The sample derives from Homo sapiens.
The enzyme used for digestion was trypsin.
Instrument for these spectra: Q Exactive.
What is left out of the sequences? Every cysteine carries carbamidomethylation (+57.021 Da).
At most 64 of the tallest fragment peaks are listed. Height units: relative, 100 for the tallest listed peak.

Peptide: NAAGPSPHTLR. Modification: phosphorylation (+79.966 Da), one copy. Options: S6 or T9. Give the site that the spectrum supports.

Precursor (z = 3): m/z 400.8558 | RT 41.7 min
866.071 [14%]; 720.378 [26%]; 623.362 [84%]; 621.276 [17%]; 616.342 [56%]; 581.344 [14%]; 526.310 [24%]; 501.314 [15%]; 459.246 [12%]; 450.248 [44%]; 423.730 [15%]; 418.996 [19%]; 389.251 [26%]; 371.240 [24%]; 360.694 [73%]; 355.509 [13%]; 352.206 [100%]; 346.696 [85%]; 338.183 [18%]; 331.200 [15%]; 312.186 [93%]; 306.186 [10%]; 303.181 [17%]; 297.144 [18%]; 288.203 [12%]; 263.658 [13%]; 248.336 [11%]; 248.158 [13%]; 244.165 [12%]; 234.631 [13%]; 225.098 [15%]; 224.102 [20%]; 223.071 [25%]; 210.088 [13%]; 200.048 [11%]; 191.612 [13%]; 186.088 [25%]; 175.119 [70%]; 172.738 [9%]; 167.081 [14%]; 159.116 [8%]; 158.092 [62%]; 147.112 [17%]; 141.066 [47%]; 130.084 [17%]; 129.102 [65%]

The modification resides on S6; written in full, NAAGPS(ph)PHTLR. Take y5++ at 312.186, y3 at 389.251 and y5 at 623.362: this evidence fits S6 and not T9.

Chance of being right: 0.99
Assignments: 158.092 = a2 | 175.119 = y1 | 186.088 = b2 | 263.658 = y4++ | 288.203 = y2 | 303.181 = y5-H2O++ | 312.186 = y5++ | 346.696 = y6-H3PO4++ | 371.240 = y3-H2O | 389.251 = y3 | 423.730 = y8-H3PO4++ | 526.310 = y4 | 623.362 = y5